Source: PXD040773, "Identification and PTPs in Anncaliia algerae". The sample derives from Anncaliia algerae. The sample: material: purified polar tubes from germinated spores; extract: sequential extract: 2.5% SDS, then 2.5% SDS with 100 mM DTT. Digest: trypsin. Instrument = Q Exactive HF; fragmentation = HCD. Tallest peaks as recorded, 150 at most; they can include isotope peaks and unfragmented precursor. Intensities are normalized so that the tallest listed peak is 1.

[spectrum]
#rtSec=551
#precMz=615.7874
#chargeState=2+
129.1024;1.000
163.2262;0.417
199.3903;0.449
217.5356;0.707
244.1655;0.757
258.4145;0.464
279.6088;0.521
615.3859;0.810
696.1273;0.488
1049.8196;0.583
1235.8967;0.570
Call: KPEDC[Carbamidomethyl]EDLPK (prob. 60%)
Precursor neutral mass: 1229.560 Da
Matched peaks: y1-H2O (129.1024); y2 (244.1655)